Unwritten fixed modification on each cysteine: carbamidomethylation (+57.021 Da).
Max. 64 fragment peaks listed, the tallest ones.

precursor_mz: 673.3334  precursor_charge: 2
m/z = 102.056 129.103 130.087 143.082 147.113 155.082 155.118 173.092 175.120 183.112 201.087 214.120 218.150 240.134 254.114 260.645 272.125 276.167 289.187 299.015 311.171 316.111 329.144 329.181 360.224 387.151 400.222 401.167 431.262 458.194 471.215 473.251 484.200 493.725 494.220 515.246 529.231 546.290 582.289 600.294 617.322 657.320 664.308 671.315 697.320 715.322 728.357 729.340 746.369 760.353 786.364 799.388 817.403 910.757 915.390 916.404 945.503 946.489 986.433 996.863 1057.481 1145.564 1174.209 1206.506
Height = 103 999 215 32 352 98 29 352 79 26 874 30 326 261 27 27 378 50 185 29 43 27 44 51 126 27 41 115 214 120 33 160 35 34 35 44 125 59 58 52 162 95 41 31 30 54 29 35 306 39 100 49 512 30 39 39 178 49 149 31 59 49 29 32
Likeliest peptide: AEAEKAEADAAAAK (prob. 99%)
Formula: C55H92N16O23
Monoisotopic mass: 1344.6521 Da
Precursor mass error: +0.1 ppm
Species: Neurospora crassa
Measured neutral mass: 1344.652 Da
Stretches of unproven order: A1-E2
Assignments: 102.06 [imm E], 129.10 [y1-18], 130.09 [y1-17], 143.08 [internal AA], 147.11 [y1], 173.09 [a2], 201.09 [b2], 214.12 [internal AAA], 218.15 [y2], 254.11 [b3-18], 272.13 [b3], 289.19 [y3], 311.17 [internal AEK-18], 329.14 [internal ADAA], 329.18 [internal AEK], 360.22 [y4], 387.15 [internal AEAD], 400.22 [internal AEKA], 401.17 [b4], 431.26 [y5], 473.25 [y10(2+)], 493.73 [b10(2+)], 546.29 [y6], 582.29 [b6-18], 600.29 [b6], 617.32 [y7], 728.36 [y8-18], 729.34 [b7], 746.37 [y8], 799.39 [y9-18], 817.40 [y9], 945.50 [y10], 986.43 [b10], 1057.48 [b11]

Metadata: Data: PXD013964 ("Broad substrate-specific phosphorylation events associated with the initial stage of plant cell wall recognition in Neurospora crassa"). The sample originates from Neurospora crassa. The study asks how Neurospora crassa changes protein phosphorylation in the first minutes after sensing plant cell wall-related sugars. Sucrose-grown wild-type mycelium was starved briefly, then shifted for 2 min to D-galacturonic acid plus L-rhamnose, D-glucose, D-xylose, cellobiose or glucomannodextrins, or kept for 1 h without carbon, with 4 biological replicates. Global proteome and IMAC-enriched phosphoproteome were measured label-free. Experimental condition: strain: FGSC 2489; genotype: wild type; medium: Vogel's salts, pre-grown on 2% sucrose; treatment: D-galacturonic acid + L-rhamnose; dose: 1 mM each; time: 2 minute. The digestion used trypsin. Source instrument: Q Exactive.